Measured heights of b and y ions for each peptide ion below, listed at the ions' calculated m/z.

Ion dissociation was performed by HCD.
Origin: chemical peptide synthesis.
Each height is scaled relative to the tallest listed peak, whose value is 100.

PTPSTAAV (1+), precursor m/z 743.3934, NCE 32
189.12 = 5 [y2],
199.11 = 17 [b2],
296.16 = 2 [b3],
361.21 = 4 [y4],
383.19 = 10 [b4],
484.24 = 6 [b5],
545.29 = 100 [y6],
555.28 = 15 [b6],
626.31 = 14 [b7],
646.34 = 9 [y7]

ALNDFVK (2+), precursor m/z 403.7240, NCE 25
147.11 = 5 [y1],
185.13 = 18 [b2],
246.18 = 5 [y2],
368.21 = 7 [y6 2+],
393.25 = 6 [y3],
508.28 = 8 [y4],
622.32 = 100 [y5],
735.40 = 14 [y6]

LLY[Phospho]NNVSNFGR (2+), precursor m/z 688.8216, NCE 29
175.12 = 5 [y1],
227.18 = 29 [b2],
232.14 = 16 [y2],
379.21 = 15 [y3],
470.21 = 27 [b3],
493.25 = 18 [y4],
580.28 = 90 [y5],
584.25 = 9 [b4],
632.28 = 20 [y10 2+],
679.35 = 31 [y6],
698.29 = 10 [b5],
793.40 = 27 [y7],
797.36 = 9 [b6],
907.44 = 45 [y8],
1145.50 = 2 [b9],
1150.47 = 100 [y9],
1263.55 = 6 [y10]

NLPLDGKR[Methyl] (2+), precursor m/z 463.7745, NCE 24
189.13 = 1 [y1],
228.13 = 19 [b2],
325.19 = 2 [b3],
350.21 = 100 [y6 2+],
374.25 = 3 [y3],
406.75 = 5 [y7 2+],
489.28 = 4 [y4],
602.36 = 3 [y5],
699.41 = 75 [y6]

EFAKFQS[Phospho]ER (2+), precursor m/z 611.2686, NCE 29
175.12 = 76 [y1],
277.12 = 100 [b2],
304.16 = 99 [y2],
348.16 = 32 [b3],
437.69 = 23 [y6 2+],
471.16 = 27 [y3],
473.21 = 44 [y7 2+],
476.25 = 15 [b4],
546.75 = 25 [y8 2+],
599.22 = 12 [y4],
623.32 = 38 [b5],
746.29 = 76 [y5],
874.38 = 26 [y6],
945.42 = 37 [y7]

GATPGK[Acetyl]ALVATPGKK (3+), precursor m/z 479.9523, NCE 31
129.07 = 12 [b2],
147.11 = 11 [y1],
215.14 = 7 [y4 2+],
230.11 = 21 [b3],
265.67 = 3 [y5 2+],
275.21 = 4 [y2],
301.19 = 3 [y6 2+],
332.23 = 4 [y3],
350.72 = 3 [y7 2+],
429.28 = 70 [y4],
527.83 = 5 [y10 2+],
530.33 = 22 [y5],
556.35 = 8 [y11 2+],
601.37 = 55 [y6],
604.87 = 100 [y12 2+],
655.40 = 16 [y13 2+],
700.44 = 35 [y7],
813.52 = 17 [y8],
884.56 = 20 [y9],
1054.66 = 2 [y10],
1111.68 = 8 [y11]

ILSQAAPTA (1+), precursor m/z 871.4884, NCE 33
191.10 = 10 [y2],
227.18 = 28 [b2],
288.16 = 100 [y3],
314.21 = 7 [b3],
359.19 = 28 [y4],
430.23 = 2 [y5],
442.27 = 7 [b4],
513.30 = 15 [b5],
584.34 = 24 [b6],
645.32 = 4 [y7],
681.39 = 1 [b7],
758.40 = 2 [y8],
782.44 = 2 [b8]

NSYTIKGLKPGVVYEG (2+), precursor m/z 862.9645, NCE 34
202.08 = 100 [b2],
205.08 = 13 [y2],
365.15 = 81 [b3],
368.15 = 29 [y3],
466.19 = 80 [b4],
573.83 = 5 [y11 2+],
579.28 = 9 [b5],
679.40 = 4 [b13 2+],
707.37 = 4 [b6],
720.36 = 89 [y7],
760.93 = 4 [b14 2+],
762.43 = 4 [y14 2+],
764.39 = 28 [b7],
805.94 = 4 [y15 2+],
825.45 = 5 [b15 2+],
848.45 = 27 [y8],
877.48 = 43 [b8],
961.54 = 6 [y9],
1005.57 = 15 [b9],
1018.56 = 41 [y10],
1146.65 = 59 [y11],
1159.65 = 4 [b11],
1258.72 = 14 [b12],
1259.74 = 20 [y12],
1357.78 = 13 [b13],
1360.78 = 18 [y13]